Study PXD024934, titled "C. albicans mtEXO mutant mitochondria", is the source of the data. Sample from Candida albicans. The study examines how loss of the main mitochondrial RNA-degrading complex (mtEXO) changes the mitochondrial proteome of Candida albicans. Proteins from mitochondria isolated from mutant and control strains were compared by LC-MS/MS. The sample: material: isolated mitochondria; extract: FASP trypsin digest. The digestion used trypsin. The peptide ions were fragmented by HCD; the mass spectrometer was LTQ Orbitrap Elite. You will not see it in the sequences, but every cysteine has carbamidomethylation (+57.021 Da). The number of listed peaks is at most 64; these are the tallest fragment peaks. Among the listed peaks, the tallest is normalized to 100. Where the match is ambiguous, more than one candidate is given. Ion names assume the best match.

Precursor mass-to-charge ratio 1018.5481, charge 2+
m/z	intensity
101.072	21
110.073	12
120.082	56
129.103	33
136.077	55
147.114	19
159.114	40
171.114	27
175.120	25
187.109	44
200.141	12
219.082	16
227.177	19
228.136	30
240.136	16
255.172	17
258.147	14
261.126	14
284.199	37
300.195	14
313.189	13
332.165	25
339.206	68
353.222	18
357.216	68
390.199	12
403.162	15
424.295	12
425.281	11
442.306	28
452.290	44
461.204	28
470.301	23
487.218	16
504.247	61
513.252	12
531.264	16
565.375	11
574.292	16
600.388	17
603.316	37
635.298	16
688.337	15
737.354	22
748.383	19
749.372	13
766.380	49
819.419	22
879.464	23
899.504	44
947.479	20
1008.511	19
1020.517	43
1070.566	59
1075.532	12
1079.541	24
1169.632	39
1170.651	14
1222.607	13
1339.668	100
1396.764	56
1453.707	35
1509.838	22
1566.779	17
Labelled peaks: 147.114 y1 +K | 390.199 y3 +NE | 504.247 y4 +N | 603.316 y5 +V | 766.380 y6 +Y | 879.464 y7 +I | 1008.511 y8 +E | 1079.541 y9 +A | 1339.668 y11 +PY | 1453.707 y12 +N | 1566.779 y13 +L | 187.109 b2 +SV | 300.195 b3 +I | 357.216 b4 +G | 470.301 b5 +L | 129.103 y1-H2O | 258.147 y2-H2O | 487.218 y4-NH3 | 531.264 y9-H2O++ | 339.206 b4-H2O | 452.290 b5-H2O | 565.375 b6-H2O | 159.114 a2 | 442.306 a5 | 171.114 int IG | 200.141 int LN-CO | 227.177 int LL | 228.136 int LN | 261.126 int PY | 284.199 int IGL | 332.165 int PYA | 461.204 int PYAE | 574.292 int PYAEI | 737.354 int PYAEIY | 136.077 imm(Y)
Rank 1: SVIGLLNPYAEIYVNNEK (99%)
Modified residues: none | Chemical formula: C93H146N22O29 | Organism: Candida albicans